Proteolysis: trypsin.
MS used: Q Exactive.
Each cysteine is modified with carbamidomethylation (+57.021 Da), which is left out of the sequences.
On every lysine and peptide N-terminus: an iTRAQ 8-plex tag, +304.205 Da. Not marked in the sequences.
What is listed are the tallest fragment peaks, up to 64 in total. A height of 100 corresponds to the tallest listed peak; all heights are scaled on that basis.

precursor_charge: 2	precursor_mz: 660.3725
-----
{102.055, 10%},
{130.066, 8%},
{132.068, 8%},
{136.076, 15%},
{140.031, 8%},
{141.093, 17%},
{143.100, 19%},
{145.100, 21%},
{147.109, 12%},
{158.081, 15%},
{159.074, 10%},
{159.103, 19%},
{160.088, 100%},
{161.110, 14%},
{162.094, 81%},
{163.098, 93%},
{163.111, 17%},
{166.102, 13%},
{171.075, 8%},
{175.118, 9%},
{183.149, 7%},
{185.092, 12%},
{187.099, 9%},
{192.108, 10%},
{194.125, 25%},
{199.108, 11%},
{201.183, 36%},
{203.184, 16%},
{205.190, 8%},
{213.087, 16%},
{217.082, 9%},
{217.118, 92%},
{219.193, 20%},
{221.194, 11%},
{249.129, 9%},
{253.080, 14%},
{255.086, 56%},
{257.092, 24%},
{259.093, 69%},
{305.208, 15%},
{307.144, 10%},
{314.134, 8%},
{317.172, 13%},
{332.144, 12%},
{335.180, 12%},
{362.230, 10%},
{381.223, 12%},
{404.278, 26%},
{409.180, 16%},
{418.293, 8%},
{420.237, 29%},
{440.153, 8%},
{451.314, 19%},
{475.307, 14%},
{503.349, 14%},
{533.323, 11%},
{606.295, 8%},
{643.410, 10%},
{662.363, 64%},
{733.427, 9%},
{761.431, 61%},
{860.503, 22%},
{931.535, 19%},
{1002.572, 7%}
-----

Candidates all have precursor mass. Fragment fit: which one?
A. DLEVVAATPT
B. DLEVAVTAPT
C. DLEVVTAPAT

Answer: A
Matched b and y ions stand at 8 for A, 6 for B and 5 for C.

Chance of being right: 0.99
Peak labels: y2+ = 217.12 | b1+ = 420.24 | b2+ = 533.32 | b3+ = 662.36 | b4+ = 761.43 | b5+ = 860.50 | b6+ = 931.54 | b7+ = 1002.57 | y1-H2O+ = 102.06 | y2-H2O+ = 199.11